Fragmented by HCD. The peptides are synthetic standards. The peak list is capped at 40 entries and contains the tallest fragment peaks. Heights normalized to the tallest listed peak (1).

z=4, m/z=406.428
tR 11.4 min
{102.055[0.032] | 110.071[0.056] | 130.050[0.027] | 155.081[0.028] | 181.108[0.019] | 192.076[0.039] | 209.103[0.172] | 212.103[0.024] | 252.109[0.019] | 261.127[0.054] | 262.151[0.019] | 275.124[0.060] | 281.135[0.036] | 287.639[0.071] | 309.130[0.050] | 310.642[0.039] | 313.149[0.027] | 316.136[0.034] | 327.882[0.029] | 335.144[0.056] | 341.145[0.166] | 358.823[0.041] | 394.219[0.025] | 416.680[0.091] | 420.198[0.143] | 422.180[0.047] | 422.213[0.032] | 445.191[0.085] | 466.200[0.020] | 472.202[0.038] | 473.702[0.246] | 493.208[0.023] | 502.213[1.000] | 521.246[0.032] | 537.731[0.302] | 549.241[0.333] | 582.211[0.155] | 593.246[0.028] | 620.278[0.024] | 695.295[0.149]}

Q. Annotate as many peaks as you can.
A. 262.151 y2 +SR | 422.180 y3 +C[Carbamidomethyl] | 582.211 y4 +C[Carbamidomethyl] | 695.295 y5 +L | 416.680 y6^2+ +H | 445.191 y7^2+ +G | 473.702 y8^2+ +G | 316.136 y8^3+ | 502.213 y9^2+ +G | 335.144 y9^3+ | 537.731 y10^2+ +A | 358.823 y10^3+ | 472.202 y14^3+ | 209.103 b2 +AH | 420.198 b5 +PGG | 549.241 b6 +E | 275.124 b6^2+ | 620.278 b7 +A | 310.642 b7^2+ | 521.246 b12^2+ | 493.208 y9-H2O^2+ | 593.246 y11-H2O^2+ | 181.108 a2 | 155.081 internal-PG | 212.103 internal-PGG | 252.109 internal-GGH | 309.130 internal-GGGH | 341.145 internal-PGGE | 102.055 Imm-E | 110.071 Imm-H

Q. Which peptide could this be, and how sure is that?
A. AHPGGEAGGGHLC[Carbamidomethyl]C[Carbamidomethyl]SR 99%

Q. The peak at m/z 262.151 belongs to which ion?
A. You are looking at y2 at m/z 262.151, which corresponds to the last 2 residues (SR), charge 1+.